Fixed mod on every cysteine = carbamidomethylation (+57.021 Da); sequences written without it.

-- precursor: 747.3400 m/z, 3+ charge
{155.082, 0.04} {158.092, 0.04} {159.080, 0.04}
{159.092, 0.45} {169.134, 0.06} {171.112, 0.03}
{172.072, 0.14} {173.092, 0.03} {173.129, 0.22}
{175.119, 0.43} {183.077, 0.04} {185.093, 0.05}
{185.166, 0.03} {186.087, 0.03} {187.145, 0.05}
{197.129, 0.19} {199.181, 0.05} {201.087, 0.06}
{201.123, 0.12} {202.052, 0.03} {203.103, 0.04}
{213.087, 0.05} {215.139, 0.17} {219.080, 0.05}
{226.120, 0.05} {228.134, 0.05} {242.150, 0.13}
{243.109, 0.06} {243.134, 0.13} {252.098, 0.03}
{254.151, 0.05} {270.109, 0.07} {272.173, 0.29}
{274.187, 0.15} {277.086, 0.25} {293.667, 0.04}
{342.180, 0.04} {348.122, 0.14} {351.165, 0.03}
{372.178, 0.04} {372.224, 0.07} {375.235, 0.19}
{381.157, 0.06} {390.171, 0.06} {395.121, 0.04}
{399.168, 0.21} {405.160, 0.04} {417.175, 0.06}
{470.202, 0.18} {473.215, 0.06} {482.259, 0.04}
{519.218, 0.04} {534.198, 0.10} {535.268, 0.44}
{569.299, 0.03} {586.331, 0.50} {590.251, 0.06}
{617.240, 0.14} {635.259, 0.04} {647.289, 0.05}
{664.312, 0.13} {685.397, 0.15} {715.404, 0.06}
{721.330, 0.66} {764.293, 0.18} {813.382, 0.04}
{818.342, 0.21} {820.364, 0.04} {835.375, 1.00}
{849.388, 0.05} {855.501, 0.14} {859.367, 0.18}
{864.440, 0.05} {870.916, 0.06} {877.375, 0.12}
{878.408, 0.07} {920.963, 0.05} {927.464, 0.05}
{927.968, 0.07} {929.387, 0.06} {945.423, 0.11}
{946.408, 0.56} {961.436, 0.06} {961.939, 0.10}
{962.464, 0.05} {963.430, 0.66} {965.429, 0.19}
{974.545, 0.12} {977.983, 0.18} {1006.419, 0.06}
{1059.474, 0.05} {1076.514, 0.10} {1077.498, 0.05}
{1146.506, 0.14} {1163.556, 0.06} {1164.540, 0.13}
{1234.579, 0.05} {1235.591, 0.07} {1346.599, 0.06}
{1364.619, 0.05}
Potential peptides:
1) ETWAM[+15.9949]ELEASLQNGECTVR [very strong, 99%]
Modified residues: oxidation on M5 | Elemental formula: C92H146N26O35S2 | Theoretical neutral mass: 2238.9885 Da | Matched intensity: 67%
Annotation:
158.092	y1-NH3+
159.092	imm. W
172.072	NG internal
173.092	EA-CO internal
173.129	SL-CO internal
175.119	y1+
183.077	EA-H2O internal
201.087	EA internal
201.123	SL internal
203.103	a2+
213.087	b2-H2O+
215.139	EL-CO internal
219.080	AM[+15.9949] internal
242.150	LQ internal
243.109	QN internal
243.134	EL internal
274.187	y2+
277.086	M[+15.9949]E internal
348.122	AM[+15.9949]E internal
372.178	ELE internal
375.235	y3+
390.171	M[+15.9949]EL internal
399.168	b3-H2O+
405.160	WAM[+15.9949] internal
417.175	b3+
470.202	b4-H2O+
473.215	y8-H2O++
534.198	WAM[+15.9949]E internal
535.268	y4+
617.240	b5-H2O+
647.289	y5-NH3+
664.312	y5+
721.330	y6+
764.293	b6+
813.382	b7-CH4SO+
818.342	y7-NH3+
835.375	y7+
859.367	b7-H2O+
877.375	b7+
945.423	y8-H2O+
946.408	y8-NH3+
963.430	y8+
1006.419	b8+
1076.514	y9+
1163.556	y10+
1234.579	y11+
1235.591	y11+ M+1
1346.599	y12-NH3+

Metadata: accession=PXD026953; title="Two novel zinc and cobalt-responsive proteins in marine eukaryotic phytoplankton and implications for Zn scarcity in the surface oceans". Experimental condition: organism: Thalassiosira pseudonana; strain: CCMP1335; material: whole cells; treatment: cobalt added (no zinc); time: log phase; medium: EDTA-buffered trace metal seawater medium. The digesting enzyme was trypsin. The instrument in this experiment was Q Exactive.